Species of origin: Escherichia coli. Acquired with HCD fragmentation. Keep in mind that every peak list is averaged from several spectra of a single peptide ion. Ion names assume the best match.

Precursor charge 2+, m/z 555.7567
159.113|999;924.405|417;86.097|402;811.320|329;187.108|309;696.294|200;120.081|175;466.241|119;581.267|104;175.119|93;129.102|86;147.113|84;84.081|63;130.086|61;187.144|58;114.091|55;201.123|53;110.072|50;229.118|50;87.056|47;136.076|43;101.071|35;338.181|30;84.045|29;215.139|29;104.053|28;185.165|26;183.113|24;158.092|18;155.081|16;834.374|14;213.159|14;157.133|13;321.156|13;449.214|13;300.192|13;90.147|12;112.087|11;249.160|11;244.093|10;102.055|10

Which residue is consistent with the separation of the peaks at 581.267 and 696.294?
The gap amounts to 115.027; the matching residue is aspartate (D) at residue mass 115.027.

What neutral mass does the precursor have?
The neutral mass is 1109.499 Da, from (m/z − 1.00728) × 2.

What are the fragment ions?
y1 +R = 175.119 | y2 +Y = 338.181 | y3 +Q = 466.241 | y4 +D = 581.267 | y5 +D = 696.294 | y6 +D = 811.320 | y7 +L = 924.405 | b2 +SV = 187.108 | b3 +L = 300.192 | y1-NH3 = 158.092 | y2-NH3 = 321.156 | y3-NH3 = 449.214 | a2 = 159.113 | internal VL-CO = 185.165 | internal LD-CO = 201.123 | internal VL = 213.159 | internal LD = 229.118 | internal DQ = 244.093 | imm Q-NH3 = 84.045 | imm L/I = 86.097 | imm Q = 101.071 | imm R-NH3 = 112.087 | imm Y = 136.076

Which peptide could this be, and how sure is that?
{"SVLDDDQYR": "99%"}

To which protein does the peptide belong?
Tryptophan biosynthesis protein TrpCF (trpC, P00909), residues 140 to 148.

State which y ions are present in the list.
y1, y2, y3, y4, y5, y6 and y7.